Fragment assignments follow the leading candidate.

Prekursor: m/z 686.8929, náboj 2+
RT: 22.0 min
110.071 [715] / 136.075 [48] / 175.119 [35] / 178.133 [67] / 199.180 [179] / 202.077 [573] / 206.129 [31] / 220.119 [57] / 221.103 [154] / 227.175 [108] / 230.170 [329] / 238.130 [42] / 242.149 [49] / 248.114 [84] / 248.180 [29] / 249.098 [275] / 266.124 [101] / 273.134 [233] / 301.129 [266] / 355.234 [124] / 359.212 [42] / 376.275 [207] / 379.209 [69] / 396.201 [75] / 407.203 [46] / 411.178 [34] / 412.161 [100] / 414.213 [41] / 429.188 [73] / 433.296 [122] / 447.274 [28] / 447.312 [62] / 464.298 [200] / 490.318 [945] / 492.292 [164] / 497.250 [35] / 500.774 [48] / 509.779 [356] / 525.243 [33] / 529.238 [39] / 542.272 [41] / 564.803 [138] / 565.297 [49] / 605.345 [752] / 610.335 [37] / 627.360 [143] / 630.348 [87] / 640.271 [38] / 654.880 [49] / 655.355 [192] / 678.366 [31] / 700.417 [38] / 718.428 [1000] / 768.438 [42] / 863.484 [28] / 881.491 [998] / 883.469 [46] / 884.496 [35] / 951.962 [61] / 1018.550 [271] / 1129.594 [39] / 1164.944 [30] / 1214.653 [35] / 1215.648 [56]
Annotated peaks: y1 +K(+229.16) (376.275); y2 +G (433.296); y3 +G (490.318); y4 +D (605.345); y5 +L (718.428); y6 +Y (881.491); y7 +H (1018.550); y7++ (509.779); y9++ +LQ (630.348); b2 +LL (227.175); b3 +Q (355.234); b4 +H (492.292); b5 +Y (655.355); b6 +L (768.438); b7 +D (883.469); y5-H2O (700.417); y6-H2O (863.484); y7-H2O++ (500.774); y8-H2O++ (564.803); y8-NH3++ (565.297); a2 (199.180); a4 (464.298); a5 (627.360); QH-CO internal (238.130); LQ internal (242.149); QH internal (266.124); HY-CO internal (273.134); HY internal (301.129); LQH internal (379.209); HYL internal (414.213); QHY internal (429.188); HYLD internal (529.238); LQHY internal (542.272); imm H (110.071); imm Y (136.075); intact tag (230.170)
ID: LLQHYLDGGK(+229.16) (99%)
PTMs: a TMT 6/10/11-plex tag on K10
Monoisotopic mass: 1371.7713 Da
Precursor mass error: -0.1 ppm
Explained intensity: 79%
Backbone bonds with an ion: 9 of 9
Neutral mass: 1371.771 Da
Residues whose order the peaks leave open: none

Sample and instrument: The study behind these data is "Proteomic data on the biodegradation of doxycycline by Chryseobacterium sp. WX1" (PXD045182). Species sampled: Chryseobacterium sp. P567. Protein cleavage by trypsin. MS/MS on Orbitrap Exploris 480, fragmentation by HCD.